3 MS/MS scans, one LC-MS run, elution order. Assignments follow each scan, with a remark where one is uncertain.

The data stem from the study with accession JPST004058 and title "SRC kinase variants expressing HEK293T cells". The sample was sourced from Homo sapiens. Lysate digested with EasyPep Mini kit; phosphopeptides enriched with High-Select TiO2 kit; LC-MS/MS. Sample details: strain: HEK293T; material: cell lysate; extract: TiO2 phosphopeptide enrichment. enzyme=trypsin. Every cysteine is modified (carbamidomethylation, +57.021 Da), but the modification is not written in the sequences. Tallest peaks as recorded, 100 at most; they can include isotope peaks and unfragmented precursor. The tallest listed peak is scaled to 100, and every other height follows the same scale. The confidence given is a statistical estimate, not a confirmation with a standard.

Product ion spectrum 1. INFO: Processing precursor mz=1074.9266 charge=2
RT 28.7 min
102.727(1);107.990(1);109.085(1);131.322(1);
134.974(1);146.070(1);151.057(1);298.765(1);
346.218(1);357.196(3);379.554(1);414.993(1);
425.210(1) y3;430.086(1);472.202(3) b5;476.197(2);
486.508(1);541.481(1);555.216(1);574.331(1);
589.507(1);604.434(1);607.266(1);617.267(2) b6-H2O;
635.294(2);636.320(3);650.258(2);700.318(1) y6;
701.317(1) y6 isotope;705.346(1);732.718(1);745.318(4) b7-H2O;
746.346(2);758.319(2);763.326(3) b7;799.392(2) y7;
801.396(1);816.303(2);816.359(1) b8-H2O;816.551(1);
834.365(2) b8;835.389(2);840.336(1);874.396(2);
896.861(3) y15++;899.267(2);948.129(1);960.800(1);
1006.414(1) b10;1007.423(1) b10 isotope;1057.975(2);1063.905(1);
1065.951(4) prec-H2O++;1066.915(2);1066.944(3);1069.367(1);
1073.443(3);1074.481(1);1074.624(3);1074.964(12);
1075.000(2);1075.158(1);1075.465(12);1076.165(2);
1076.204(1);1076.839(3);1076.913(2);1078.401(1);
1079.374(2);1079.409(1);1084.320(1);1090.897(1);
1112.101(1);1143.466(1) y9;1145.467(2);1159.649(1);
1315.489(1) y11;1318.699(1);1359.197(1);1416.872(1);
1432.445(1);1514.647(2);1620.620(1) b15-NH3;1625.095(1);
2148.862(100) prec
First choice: EGGIDYQAGDTY(+79.97)VSTSDYK
ID confidence: possible
Could also be: EGGIDYQAGDT(+79.97)YVSTSDYK, unlikely
Source protein: Cyclin-dependent kinase 13 (CDK13, Q14004)

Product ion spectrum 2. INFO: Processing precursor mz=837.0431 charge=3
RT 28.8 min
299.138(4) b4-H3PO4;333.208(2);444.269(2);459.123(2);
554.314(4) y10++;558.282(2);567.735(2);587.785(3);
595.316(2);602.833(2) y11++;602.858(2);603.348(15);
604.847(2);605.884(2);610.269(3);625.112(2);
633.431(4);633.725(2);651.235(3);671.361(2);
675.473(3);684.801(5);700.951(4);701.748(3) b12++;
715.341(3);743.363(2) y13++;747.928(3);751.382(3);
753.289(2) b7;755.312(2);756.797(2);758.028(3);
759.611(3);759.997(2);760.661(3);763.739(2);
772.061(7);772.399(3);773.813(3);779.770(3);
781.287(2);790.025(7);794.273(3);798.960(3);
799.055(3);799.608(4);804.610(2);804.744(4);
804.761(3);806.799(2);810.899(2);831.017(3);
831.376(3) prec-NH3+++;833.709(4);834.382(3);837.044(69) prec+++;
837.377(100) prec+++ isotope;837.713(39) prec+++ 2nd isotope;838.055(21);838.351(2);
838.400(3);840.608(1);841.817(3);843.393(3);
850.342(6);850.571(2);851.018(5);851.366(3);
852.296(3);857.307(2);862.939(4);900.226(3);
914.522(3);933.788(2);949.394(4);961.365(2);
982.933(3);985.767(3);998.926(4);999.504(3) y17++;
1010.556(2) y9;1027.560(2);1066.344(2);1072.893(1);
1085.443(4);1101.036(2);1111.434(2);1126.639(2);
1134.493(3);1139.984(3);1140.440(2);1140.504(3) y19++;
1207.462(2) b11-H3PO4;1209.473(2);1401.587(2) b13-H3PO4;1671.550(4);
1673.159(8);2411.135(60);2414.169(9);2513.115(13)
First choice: AASS(+79.97)DQLRDNS(+79.97)PPPAFKPEPPK
ID confidence: likely
Could also be: AAS(+79.97)SDQLRDNS(+79.97)PPPAFKPEPPK, unlikely
Source protein: Tight junction protein 2 (TJP2, Q9UDY2)

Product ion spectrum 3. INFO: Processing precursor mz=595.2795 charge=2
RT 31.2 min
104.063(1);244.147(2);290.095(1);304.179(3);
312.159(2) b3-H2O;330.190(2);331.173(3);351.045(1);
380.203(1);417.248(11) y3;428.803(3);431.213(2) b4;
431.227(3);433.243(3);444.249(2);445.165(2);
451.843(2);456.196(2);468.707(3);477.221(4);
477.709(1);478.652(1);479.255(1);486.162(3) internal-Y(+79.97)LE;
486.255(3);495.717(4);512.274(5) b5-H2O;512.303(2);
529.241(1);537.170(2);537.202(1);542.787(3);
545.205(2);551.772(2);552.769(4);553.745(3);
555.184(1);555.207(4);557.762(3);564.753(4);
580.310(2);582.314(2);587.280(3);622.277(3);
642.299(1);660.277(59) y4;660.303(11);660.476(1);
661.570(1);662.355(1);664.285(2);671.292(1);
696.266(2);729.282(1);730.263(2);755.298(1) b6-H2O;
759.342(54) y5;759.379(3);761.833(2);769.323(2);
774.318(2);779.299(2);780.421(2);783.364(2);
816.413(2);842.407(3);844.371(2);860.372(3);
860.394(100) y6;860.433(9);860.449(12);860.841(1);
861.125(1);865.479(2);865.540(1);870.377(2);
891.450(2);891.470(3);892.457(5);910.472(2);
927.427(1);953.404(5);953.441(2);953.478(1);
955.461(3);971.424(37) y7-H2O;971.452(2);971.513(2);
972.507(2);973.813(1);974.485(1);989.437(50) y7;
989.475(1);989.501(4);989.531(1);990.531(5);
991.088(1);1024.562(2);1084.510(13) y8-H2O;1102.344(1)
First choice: SLETVY(+79.97)LER
ID confidence: confident
Monoisotopic mass: 1188.5428 Da; Source protein: Protein phosphatase 1 regulatory subunit 7 (PPP1R7, Q15435)